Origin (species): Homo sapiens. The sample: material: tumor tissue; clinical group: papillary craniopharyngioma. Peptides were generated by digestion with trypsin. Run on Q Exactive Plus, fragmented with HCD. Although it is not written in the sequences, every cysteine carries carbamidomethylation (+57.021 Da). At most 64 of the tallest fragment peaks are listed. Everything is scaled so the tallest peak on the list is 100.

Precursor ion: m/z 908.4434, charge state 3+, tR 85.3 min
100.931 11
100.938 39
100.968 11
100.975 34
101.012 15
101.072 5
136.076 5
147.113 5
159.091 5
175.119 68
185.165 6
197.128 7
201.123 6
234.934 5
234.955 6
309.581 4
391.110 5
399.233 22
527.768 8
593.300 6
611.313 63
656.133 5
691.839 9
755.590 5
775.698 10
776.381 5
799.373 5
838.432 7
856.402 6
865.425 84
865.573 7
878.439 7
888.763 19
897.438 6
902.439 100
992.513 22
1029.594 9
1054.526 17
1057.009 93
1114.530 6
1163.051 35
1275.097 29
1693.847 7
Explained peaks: precursor-H2O+++ = 902.439, y17++ = 1057.009, y21+++ = 865.425, y1 = 175.119, b5 = 611.313, y19++ = 1163.051, b21++ = 1275.097, b3 = 399.233, y19+++ = 775.698, y11++ = 691.839, y7 = 838.432, b14-H2O++ = 856.402, int TV = 201.123, b5-H2O = 593.300, y18++ = 1114.530, Q immonium = 101.072, W immonium = 159.091, b13-H2O++ = 776.381
Peptide: EIRPN[+0.9840]STVQWEEVCRPWVSGHR (prob. 0.90)
Mods: deamidation on N5
Formula: C118H179N37O36S
Calculated mass: 2722.3034 Da
Mass error: +1.8 ppm
Explained intensity: 67%
Backbone bonds with an ion: 7 of 21
Measured neutral mass: 2722.308 Da